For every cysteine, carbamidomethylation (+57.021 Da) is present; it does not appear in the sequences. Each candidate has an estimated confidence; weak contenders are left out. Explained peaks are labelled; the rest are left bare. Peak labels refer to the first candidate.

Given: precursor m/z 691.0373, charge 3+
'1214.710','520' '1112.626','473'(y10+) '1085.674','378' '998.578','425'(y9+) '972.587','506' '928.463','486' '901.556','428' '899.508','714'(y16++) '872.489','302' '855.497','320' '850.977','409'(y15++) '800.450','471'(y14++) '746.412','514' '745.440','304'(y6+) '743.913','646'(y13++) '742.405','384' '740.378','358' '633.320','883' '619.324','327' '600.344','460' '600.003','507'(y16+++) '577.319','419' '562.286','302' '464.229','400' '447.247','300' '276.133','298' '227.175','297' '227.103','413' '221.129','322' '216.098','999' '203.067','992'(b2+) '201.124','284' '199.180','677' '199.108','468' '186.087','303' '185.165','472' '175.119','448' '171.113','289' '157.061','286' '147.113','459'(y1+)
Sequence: SDAPTLFQVNGPVGLKNWK
P(correct): 99%
Other candidates: -
Mods: none
Molecular formula: C95H147N25O27
Precursor mass error: +0.1 ppm
Share of listed intensity explained: 30%
Bonds covered: 9 of 18
Observed mass: 2070.090 Da

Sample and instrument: The peptides come from proteins digested with trypsin.